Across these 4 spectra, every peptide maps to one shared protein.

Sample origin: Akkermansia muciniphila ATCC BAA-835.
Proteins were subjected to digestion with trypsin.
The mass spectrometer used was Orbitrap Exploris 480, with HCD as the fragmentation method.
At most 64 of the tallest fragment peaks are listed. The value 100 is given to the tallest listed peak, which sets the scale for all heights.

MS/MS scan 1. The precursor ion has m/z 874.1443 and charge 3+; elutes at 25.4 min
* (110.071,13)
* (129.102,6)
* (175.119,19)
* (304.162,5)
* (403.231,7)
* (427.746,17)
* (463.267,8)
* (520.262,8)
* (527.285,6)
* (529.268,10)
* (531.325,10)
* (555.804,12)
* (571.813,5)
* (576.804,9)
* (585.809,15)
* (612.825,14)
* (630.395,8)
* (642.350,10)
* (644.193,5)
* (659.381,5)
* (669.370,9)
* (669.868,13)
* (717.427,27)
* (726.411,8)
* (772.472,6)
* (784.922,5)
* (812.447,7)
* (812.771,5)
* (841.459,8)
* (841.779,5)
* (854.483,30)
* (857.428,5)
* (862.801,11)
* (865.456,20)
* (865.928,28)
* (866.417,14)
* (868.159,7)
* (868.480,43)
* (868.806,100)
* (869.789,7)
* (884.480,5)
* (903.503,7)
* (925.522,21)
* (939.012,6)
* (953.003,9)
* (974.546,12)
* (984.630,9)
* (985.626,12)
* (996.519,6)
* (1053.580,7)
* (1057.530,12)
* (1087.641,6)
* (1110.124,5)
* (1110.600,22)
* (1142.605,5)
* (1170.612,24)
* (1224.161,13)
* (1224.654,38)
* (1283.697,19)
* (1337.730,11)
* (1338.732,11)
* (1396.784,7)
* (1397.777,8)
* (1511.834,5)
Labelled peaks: y1 +R (175.119); y2 +E (304.162); y3 +V (403.231); y4 +K (531.325); y5 +V (630.395); y6 +S (717.427); y7 +H (854.483); y7 2+ (427.746); y8 +A (925.522); y8 2+ (463.267); y9 +Q (1053.580); y10 +G (1110.600); y10 2+ (555.804); y11 +N (1224.654); y11 2+ (612.825); y12 +I (1337.730); y12 2+ (669.370); b11 (1057.530); b11 2+ (529.268); b12 +I (1170.612); b12 2+ (585.809); b13 +I (1283.697); b13 2+ (642.350); b14 +I (1396.784); b11-H2O 2+ (520.262); b12-H2O 2+ (576.804); H immonium (110.071); y12 2+ 13C (669.868); y12 13C (1338.732); b14 13C (1397.777)
Proposed sequence: VSGPSGSRDLTIIINGQAHSVKVER
Reliability: very strong, 99%

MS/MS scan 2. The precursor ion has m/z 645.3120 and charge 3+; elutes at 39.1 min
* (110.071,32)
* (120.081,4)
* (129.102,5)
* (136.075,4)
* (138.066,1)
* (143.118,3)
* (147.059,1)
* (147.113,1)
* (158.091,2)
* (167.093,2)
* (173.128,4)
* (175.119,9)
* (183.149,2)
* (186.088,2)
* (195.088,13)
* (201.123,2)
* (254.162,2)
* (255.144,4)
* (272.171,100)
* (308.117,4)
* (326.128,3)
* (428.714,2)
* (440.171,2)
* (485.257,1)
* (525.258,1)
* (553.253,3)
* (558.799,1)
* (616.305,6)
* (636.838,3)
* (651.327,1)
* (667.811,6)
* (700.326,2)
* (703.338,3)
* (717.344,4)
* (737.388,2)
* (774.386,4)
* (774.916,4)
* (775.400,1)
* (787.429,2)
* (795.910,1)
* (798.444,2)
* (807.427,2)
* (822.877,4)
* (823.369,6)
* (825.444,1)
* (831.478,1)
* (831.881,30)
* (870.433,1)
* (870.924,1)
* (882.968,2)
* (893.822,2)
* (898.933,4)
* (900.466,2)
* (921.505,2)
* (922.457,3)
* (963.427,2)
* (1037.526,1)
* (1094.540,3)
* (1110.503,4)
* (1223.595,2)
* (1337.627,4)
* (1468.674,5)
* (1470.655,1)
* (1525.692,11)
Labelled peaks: y1 +R (175.119); y2 +P (272.171); y15 2+ (898.933); b2 +HG (195.088); b3 +M (326.128); b4 +N (440.171); b5 +I (553.253); b6 +F (700.326); b7 2+ +R (428.714); b8 2+ +I (485.257); b10 2+ +FD (616.305); b11 2+ +C (667.811); b12 2+ +V (717.344); b14 2+ +ND (831.881); y1-NH3 (158.091); y2-H2O (254.162); y2-NH3 (255.144); b3-H2O (308.117); b14-H2O 2+ (822.877); b14-NH3 2+ (823.369); a2 (167.093); a5 (525.258); H immonium (110.071); F immonium (120.081)
Proposed sequence: HGMNIFRIFDCVNDPR
Reliability: very strong, 99%

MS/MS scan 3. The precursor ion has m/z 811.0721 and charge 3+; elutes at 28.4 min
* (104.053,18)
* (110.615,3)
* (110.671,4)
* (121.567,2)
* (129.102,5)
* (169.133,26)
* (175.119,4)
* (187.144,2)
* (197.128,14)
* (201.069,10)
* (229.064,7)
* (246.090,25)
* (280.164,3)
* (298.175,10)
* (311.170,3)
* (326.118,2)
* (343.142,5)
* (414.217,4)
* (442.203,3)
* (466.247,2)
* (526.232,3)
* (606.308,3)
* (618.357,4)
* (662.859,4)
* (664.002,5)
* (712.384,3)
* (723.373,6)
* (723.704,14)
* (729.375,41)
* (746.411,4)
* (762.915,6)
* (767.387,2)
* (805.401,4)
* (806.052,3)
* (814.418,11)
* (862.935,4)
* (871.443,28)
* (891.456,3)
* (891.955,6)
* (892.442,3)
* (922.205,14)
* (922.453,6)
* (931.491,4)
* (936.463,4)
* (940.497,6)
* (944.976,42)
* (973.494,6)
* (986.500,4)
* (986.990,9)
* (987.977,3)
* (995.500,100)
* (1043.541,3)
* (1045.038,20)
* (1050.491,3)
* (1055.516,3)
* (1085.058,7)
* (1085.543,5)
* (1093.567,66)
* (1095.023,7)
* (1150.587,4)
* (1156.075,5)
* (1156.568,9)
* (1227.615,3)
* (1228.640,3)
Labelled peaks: y1 +R (175.119); y6 (618.357); y7 +Q (746.411); y9 +GH (940.497); y10 +D (1055.516); y11 2+ +R (606.308); y12 2+ +L (662.859); y13 2+ +V (712.384); y14 2+ +T (762.915); y15 2+ +C (814.418); y16 2+ +N (871.443); y17 2+ +F (944.976); y18 2+ +T (995.500); y19 2+ +V (1045.038); y20 2+ +P (1093.567); y20 3+ (729.375); y21 2+ +N (1150.587); y21 3+ (767.387); b2 +MN (246.090); b3 +P (343.142); y16-NH3 2+ (862.935); y17-NH3 2+ (936.463); y18-H2O 2+ (986.500); y18-NH3 2+ (986.990); y20-NH3 2+ (1085.058); b2-NH3 (229.064); b3-NH3 (326.118); b5-NH3 (526.232); precursor-NH3 3+ (805.401); PV-CO internal (169.133); PV internal (197.128); PVT-H2O internal (280.164); PVT internal (298.175); NPV internal (311.170); M immonium (104.053)
Proposed sequence: MNPVTFNCTVLRDGHQSLAATR
Reliability: very strong, 99%

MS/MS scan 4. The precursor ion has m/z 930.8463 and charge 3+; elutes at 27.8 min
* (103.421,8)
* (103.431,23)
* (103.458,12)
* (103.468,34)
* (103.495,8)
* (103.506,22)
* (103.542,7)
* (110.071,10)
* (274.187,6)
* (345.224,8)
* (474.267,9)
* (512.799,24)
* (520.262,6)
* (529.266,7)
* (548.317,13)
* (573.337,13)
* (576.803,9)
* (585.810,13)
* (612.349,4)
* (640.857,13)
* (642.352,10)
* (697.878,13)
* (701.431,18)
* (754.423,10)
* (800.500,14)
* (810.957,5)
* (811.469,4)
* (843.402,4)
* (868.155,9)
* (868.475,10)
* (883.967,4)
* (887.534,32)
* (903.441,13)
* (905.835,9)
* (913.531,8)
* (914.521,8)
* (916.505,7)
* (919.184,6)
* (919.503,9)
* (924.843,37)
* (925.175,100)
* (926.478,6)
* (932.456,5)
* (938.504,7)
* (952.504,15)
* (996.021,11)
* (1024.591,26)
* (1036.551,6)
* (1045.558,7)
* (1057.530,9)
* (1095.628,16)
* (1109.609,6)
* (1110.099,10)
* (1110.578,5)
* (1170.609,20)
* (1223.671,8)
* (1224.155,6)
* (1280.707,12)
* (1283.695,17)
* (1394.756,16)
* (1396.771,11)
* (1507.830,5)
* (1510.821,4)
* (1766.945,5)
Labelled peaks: y3 +RIG (345.224); y4 +E (474.267); y5 +V (573.337); y6 +K (701.431); y7 +V (800.500); y8 +S (887.534); y9 +H (1024.591); y9 2+ (512.799); y10 +A (1095.628); y10 2+ (548.317); y11 2+ +Q (612.349); y12 +G (1280.707); y12 2+ (640.857); y13 +N (1394.756); y13 2+ (697.878); y14 +I (1507.830); y14 2+ (754.423); y15 2+ +I (810.957); b9 (843.402); b11 +LT (1057.530); b11 2+ (529.266); b12 +I (1170.609); b12 2+ (585.810); b13 +I (1283.695); b13 2+ (642.352); b14 +I (1396.771); b15 +N (1510.821); b18 +GQA (1766.945); b18 2+ (883.967); b19 2+ +H (952.504); b20 2+ +S (996.021); b21 2+ +V (1045.558); b22 2+ +K (1109.609); b11-H2O 2+ (520.262); b12-H2O 2+ (576.803); b21-H2O 2+ (1036.551); precursor-H2O 3+ (924.843); precursor-NH3 3+ (925.175); H immonium (110.071)
Proposed sequence: VSGPSGSRDLTIIINGQAHSVKVERIG
Reliability: very strong, 99%

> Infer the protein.
Methylmalonyl-CoA carboxytransferase (Amuc_2034, B2UP73).

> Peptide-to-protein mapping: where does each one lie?
MNPVTFNCTVLRDGHQSLAATR (1-22), HGMNIFRIFDCVNDPR (108-123), VSGPSGSRDLTIIINGQAHSVKVER (481-505), VSGPSGSRDLTIIINGQAHSVKVERIG (481-507).

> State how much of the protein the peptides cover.
Together they cover 65 out of 507 residues (13%).